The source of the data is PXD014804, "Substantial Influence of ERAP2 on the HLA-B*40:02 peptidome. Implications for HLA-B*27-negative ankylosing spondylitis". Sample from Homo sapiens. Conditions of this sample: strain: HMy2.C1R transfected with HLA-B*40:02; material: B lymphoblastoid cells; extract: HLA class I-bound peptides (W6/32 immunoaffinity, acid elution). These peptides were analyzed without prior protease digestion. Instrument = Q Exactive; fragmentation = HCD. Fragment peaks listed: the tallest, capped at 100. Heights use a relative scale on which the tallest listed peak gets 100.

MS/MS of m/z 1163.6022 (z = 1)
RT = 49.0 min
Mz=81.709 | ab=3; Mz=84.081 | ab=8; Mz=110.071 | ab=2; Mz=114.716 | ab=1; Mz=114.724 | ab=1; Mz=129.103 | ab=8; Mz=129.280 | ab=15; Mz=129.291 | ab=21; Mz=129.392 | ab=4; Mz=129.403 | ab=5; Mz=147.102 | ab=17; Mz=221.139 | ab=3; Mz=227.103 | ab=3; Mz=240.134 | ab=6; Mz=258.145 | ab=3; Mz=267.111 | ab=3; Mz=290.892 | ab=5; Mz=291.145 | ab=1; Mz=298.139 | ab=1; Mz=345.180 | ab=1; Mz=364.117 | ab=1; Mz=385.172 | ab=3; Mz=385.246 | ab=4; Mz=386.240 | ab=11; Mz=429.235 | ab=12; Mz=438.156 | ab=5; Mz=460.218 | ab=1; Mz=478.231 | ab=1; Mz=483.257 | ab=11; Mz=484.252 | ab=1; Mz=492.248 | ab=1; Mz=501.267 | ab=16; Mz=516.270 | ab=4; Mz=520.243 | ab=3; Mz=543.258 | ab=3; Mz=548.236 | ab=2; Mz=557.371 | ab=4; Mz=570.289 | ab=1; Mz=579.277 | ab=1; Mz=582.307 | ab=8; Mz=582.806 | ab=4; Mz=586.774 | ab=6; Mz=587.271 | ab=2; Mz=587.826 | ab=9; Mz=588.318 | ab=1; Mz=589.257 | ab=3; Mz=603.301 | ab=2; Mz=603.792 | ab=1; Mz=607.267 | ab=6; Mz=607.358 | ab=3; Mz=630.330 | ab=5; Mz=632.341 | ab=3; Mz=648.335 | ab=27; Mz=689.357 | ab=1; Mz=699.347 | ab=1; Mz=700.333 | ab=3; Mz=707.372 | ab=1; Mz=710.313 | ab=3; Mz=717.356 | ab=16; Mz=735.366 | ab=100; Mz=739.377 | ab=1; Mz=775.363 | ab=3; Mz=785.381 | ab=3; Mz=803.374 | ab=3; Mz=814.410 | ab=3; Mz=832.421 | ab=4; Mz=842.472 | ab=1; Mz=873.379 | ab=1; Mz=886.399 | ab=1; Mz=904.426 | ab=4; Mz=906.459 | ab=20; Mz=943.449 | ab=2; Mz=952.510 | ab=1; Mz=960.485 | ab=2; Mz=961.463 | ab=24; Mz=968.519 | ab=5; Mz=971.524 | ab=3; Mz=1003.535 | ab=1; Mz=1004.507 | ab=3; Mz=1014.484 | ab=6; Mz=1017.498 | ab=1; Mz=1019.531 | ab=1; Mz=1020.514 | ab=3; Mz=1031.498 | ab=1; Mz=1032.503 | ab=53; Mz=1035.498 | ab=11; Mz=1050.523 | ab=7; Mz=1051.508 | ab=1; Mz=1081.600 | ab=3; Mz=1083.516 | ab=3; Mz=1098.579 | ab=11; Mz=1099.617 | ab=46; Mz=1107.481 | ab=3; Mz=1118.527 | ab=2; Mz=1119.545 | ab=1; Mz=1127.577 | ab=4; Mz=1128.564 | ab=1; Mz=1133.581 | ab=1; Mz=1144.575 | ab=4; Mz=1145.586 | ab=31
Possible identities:
1. KEKDFSPEAL, probability 90%
Modified residues: none
Formula: C52H82N12O18
Matched intensity: 55%
Cleavages seen: 9 of 9
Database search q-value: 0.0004
Source protein: Eukaryotic translation initiation factor 3 subunit H (EIF3H, O15372)
Organism: Homo sapiens
Residues the ladder does not order: none
Matched peaks:
b6	735.366
b9	1032.503
p-H2O	1145.586
b5	648.335
b8	961.463
y8	906.459
b6-H2O	717.356
b4	501.267
y4	429.235
b3	386.240
y9	1035.498
Imm-K-NH3	84.081
b9-H2O	1014.484
b5-H2O	630.330
b7	832.421
y5	516.270
a9	1004.507
PE internal	227.103
EKDF internal	520.243
SPEA internal	385.172
b2	258.145
b7-H2O	814.410
b8-H2O	943.449
KDFS internal	478.231
a6	707.372
y9-H2O	1017.498
PEA internal	298.139